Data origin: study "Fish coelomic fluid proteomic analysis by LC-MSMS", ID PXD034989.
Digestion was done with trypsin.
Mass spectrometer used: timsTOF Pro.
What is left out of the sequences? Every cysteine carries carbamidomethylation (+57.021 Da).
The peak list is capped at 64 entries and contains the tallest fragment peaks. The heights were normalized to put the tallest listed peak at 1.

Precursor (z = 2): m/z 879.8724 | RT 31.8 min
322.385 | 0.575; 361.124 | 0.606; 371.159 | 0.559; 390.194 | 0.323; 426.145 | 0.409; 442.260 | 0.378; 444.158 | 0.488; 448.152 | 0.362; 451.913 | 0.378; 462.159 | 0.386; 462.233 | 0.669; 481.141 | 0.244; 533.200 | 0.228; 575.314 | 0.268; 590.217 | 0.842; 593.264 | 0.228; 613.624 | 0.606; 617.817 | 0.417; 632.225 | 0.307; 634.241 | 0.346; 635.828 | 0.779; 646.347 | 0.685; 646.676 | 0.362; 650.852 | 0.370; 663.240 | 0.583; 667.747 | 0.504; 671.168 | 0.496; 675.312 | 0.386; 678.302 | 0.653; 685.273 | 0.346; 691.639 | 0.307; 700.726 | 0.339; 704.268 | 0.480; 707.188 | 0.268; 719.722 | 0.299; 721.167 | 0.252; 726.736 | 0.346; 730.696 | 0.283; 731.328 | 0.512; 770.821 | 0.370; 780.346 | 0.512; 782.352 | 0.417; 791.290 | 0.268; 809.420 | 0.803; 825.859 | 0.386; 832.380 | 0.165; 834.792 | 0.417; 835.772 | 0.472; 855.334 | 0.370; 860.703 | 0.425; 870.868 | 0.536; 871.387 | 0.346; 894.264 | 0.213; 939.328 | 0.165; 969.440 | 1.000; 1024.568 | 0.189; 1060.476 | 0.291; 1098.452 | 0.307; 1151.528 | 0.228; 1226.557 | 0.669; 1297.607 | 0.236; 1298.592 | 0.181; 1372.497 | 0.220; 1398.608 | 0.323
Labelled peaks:
462.233: y4
575.314: y5 +I
646.347: y6 +A
809.420: y7 +Y
969.440: y8 +C
1226.557: y10 +EQ
1297.607: y11 +A
1398.608: y12 +T
361.124: b3 +AEC
462.159: b4 +T
533.200: b5 +A
770.821: y13-H2O^2
444.158: b4-H2O
870.868: parent-H2O^2
Candidates, best first:
1) AECTAEQCYAITEGR	confident, 99%
Modified residues: only the fixed ones
Molecular formula: C70H111N21O28S2
Residues whose order the peaks leave open: A1-C3, E6-Q7, T12-R15